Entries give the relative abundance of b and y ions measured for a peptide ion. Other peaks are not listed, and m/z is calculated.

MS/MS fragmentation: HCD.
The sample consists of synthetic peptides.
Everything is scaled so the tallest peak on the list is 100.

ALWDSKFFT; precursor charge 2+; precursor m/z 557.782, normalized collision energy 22
120.066	18	y1
185.128	41	b2
267.134	7	y2
371.208	8	b3
414.202	1	y3
465.721	85	y7^2
486.235	5	b4
498.253	4	b8^2
522.263	10	y8^2
542.297	4	y4
573.267	2	b5
629.329	15	y5
701.362	3	b6
744.356	41	y6
848.430	16	b7
930.436	100	y7
995.499	25	b8

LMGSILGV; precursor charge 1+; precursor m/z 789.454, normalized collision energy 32
118.086	1	y1
175.108	6	y2
245.132	43	b2
288.192	24	y3
302.153	28	b3
389.185	100	b4
401.276	6	y4
502.269	60	b5
615.353	10	b6
672.375	3	b7
676.370	3	y7

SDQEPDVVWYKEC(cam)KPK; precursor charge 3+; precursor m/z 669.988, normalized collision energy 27
147.113	4	y1
203.066	14	b2
244.166	9	y2
331.125	12	b3
460.167	9	b4
532.291	2	y4
569.789	3	y8^2
619.324	6	y9^2
661.334	5	y5
668.858	8	y10^2
726.371	6	y11^2
774.898	100	y12^2
789.429	4	y6
839.419	22	y13^2
903.448	11	y14^2
952.492	6	y7
960.962	2	y15^2
1138.571	11	y8
1237.640	5	y9

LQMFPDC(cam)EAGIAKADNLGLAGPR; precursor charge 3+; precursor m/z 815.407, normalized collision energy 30
242.150	71	b2
329.193	2	y3
373.190	20	b3
400.230	2	y4
492.267	5	y10^2
520.259	2	b4
556.315	1	y11^2
570.336	6	y6
591.833	2	y12^2
676.886	2	y14^2
712.404	2	y15^2
797.463	10	y8
856.941	16	y17^2
912.490	9	y9
914.455	8	y18^2
962.981	100	y19^2
983.527	18	y10
1036.515	28	y20^2
1102.035	36	y21^2
1111.622	10	y11
1182.659	20	y12
1295.743	2	y13
1352.765	6	y14
1423.802	2	y15

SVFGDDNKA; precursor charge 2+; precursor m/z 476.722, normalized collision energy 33
187.108	64	b2
218.150	20	y2
332.193	25	y3
383.672	14	y7^2
447.220	18	y4
562.247	21	y5
619.268	77	y6
766.337	100	y7

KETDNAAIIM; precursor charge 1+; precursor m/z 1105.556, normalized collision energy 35
258.145	20	b2
263.142	5	y2
359.193	17	b3
376.226	2	y3
474.219	44	b4
588.262	21	b5
659.299	49	b6
730.337	100	b7
843.421	100	b8
956.505	31	b9

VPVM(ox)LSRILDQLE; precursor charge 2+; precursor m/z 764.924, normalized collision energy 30
148.060	21	y1
197.128	54	b2
261.145	48	y2
296.197	14	b3
389.203	9	y3
400.228	4	b7^2
443.232	13	b4
456.770	6	b8^2
487.269	2	y8^2
504.230	10	y4
513.312	7	b9^2
543.811	1	y9^2
556.316	6	b5
570.826	41	b10^2
617.314	4	y5
634.855	100	b11^2
643.348	1	b6
666.863	1	y11^2
691.397	23	b12^2
715.390	36	y12^2
730.398	2	y6
799.449	5	b7
886.499	5	y7
912.534	8	b8
973.531	19	y8
1025.618	16	b9
1086.615	17	y9
1140.645	16	b10
1233.651	19	y10
1268.703	25	b11
1332.719	13	y11
1381.787	1	b12
1429.772	4	y12